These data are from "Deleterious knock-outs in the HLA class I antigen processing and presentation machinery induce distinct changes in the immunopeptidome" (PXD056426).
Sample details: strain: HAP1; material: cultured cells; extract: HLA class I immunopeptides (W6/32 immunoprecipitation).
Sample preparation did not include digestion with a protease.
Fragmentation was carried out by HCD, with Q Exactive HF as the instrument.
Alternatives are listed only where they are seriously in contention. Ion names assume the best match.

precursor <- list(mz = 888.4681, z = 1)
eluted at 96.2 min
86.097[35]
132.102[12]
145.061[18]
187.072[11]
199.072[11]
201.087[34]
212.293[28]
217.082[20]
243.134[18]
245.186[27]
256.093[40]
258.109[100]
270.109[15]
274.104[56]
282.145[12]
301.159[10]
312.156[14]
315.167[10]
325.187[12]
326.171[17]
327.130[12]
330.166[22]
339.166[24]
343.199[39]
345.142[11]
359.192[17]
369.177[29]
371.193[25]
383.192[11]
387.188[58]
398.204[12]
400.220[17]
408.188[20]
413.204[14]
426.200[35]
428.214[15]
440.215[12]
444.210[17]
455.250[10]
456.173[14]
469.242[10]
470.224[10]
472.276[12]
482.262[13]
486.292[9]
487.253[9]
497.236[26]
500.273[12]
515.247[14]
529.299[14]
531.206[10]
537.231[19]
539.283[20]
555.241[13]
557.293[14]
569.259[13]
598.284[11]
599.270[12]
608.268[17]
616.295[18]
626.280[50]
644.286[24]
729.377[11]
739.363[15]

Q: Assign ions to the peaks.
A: y1 +L (132.102), y2 +L (245.186), b2 +AE (201.087), b3 +G (258.109), b4 +L (371.193), b5 +G (428.214), b6 +S (515.247), b7 +E (644.286), y5-H2O (500.273), b6-H2O (497.236), b7-H2O (626.280), b8-H2O (739.363), a4 (343.199), a5 (400.220), a6 (487.253), a7 (616.295), GSE-H2O internal (256.093), GSE internal (274.104), SEL-H2O internal (312.156), GLGS internal (315.167), SEL internal (330.166), LGSE internal (387.188), imm(L/I) (86.097)

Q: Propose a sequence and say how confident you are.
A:
  AEGLGSELL - 0.98

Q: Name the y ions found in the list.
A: y1 and y2.

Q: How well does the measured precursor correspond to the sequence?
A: +0.9 ppm, based on a calculated m/z of 888.4673.